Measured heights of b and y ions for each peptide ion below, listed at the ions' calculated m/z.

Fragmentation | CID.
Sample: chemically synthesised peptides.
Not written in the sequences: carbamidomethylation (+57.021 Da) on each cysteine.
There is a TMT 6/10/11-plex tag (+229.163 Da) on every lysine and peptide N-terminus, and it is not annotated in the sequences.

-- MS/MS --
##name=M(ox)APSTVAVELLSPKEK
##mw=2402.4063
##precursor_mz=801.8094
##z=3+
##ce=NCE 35
m/e,relative abundance,annotation
376.276,0.16,y1
377.206,0.11,b1
431.792,0.02,y3++
448.243,0.14,b2
480.318,0.50,y4++
505.318,0.06,y2
523.834,0.68,y5++
580.376,0.20,y6++
632.328,0.02,b4
636.918,0.41,y7++
701.440,0.11,y8++
733.375,0.08,b5
750.974,0.12,y9++
786.492,0.13,y10++
832.444,0.20,b6
836.026,0.06,y11++
862.576,0.06,y3
886.550,0.04,y12++
903.481,0.26,b7
930.066,0.02,y13++
950.055,0.04,b14++
959.629,1.00,y4
978.593,0.51,y14++
1002.549,0.11,b8
1014.576,0.44,b15++
1046.661,0.87,y5
1131.592,0.18,b9
1159.745,0.24,y6
1244.676,0.09,b10
1272.829,0.07,y7
1357.760,0.11,b11
1401.872,0.06,y8
1444.792,0.09,b12
1500.940,0.01,y9
1571.977,0.02,y10

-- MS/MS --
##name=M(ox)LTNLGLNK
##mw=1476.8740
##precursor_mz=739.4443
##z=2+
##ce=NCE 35
m/e,relative abundance,annotation
330.716,0.01,y4++
376.276,0.33,y1
377.206,0.22,b1
444.279,0.02,y6++
490.319,0.52,y2
591.337,0.14,b3
603.403,0.18,y3
660.424,1.00,y4
705.380,0.21,b4
773.508,0.23,y5
818.464,0.37,b5
875.486,0.08,b6
887.551,0.48,y6
988.570,0.71,b7
1101.683,0.47,y8
1102.613,0.21,b8

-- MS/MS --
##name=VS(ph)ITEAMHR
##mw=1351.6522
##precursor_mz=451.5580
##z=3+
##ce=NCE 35
m/e,relative abundance,annotation
175.119,0.29,y1
222.113,0.02,y3++
257.631,0.41,y4++
312.178,0.37,y2
322.153,0.10,y5++
329.239,0.52,b1
372.677,0.37,y6++
429.219,0.92,y7++
443.218,1.00,y3
496.237,0.16,b2
512.718,0.22,y8++
514.255,0.93,y4
589.778,0.40,b8++
609.321,0.26,b3
643.298,0.50,y5
710.369,0.05,b4
744.346,0.05,y6
839.411,0.23,b5
910.448,0.15,b6

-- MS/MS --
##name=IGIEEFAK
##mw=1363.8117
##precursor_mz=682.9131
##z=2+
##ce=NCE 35
m/e,relative abundance,annotation
343.254,0.31,b1
376.276,0.33,y1
400.276,0.30,b2
447.313,0.34,y2
513.360,0.35,b3
594.381,0.55,y3
642.402,0.47,b4
723.424,0.47,y4
771.445,0.48,b5
852.466,0.53,y5
918.513,0.29,b6
965.551,0.15,y6
989.551,0.27,b7
1022.572,1.00,y7

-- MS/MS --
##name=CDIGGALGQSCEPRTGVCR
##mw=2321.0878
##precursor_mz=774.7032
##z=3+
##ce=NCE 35
m/e,relative abundance,annotation
335.150,0.01,y2
390.201,0.08,b1
423.224,0.50,y7++
434.218,0.02,y3
487.745,0.02,y8++
491.239,0.05,y4
505.228,0.49,b2
567.761,0.05,y9++
592.287,0.12,y5
611.277,0.06,y10++
618.312,0.12,b3
675.333,0.10,b4
703.817,0.09,y12++
732.355,0.29,b5
748.388,0.16,y6
760.359,0.20,y13++
795.877,0.04,y14++
803.392,0.38,b6
824.388,0.08,y15++
845.441,0.10,y7
852.899,0.30,y16++
865.911,0.06,b14++
909.441,1.00,y17++
916.476,0.23,b7
944.946,0.02,b16++
966.954,0.10,y18++
973.497,0.10,b8
974.484,0.08,y8
994.480,0.09,b17++
1074.495,0.28,b18++
1101.556,0.07,b9
1134.514,0.01,y9
1188.588,0.02,b10
1349.605,0.01,y11
1477.661,0.17,b12